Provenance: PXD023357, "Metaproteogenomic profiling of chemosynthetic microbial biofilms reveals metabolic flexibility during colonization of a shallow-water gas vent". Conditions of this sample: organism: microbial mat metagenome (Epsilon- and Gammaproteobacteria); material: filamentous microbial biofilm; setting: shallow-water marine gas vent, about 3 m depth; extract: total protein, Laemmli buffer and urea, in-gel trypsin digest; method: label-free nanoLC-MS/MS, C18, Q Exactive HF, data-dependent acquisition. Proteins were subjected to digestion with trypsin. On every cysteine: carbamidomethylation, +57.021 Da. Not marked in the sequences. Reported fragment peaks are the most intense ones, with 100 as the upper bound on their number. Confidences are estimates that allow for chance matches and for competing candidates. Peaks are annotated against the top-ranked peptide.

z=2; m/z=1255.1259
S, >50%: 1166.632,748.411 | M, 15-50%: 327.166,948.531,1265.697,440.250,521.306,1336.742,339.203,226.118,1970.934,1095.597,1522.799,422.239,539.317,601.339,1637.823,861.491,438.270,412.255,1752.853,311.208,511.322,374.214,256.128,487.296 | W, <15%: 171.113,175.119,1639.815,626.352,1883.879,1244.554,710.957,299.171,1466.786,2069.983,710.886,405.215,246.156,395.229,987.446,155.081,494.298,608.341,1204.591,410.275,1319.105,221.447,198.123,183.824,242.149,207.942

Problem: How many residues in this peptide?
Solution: It contains 24 residues.

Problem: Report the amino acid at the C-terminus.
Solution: Arginine, written R.

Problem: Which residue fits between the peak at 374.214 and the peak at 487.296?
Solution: It works out to 113.082, which fits leucine or isoleucine (L/I) (residue mass 113.084).

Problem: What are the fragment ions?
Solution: 175.119 -> y1, 246.156 -> y2, 374.214 -> y3, 487.296 -> y4, 601.339 -> y5, 748.411 -> y6, 861.491 -> y7, 948.531 -> y8, 1095.597 -> y9, 1166.632 -> y10, 1265.697 -> y11, 1336.742 -> y12, 1522.799 -> y14, 1637.823 -> y15, 1752.853 -> y16, 1883.879 -> y17, 1970.934 -> y18, 2069.983 -> y19, 1204.591 -> y23++, 256.128 -> b3, 327.166 -> b4, 440.250 -> b5, 539.317 -> b6, 626.352 -> b7, 987.446 -> b10, 1244.554 -> b13, 422.239 -> b5-H2O, 521.306 -> b6-H2O, 608.341 -> b7-H2O, 171.113 -> a2, 299.171 -> a4, 412.255 -> a5, 511.322 -> a6, 155.081 -> int PG, 226.118 -> int PGA, 242.149 -> int LQ, 339.203 -> int PGAL, 405.215 -> int VAFS, 438.270 -> int PGALV

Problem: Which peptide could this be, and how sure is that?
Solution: TPGALVSMDDGEAVAFSIFNLQAR
Reliability: near certain

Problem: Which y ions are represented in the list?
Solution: y1, y2, y3, y4, y5, y6, y7, y8, y9, y10, y11, y12, y14, y15, y16, y17, y18, y19 and y23.

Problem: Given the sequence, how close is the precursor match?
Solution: The computed m/z is 1255.1232; the error is therefore +2.1 ppm.

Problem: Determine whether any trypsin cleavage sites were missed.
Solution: It has none.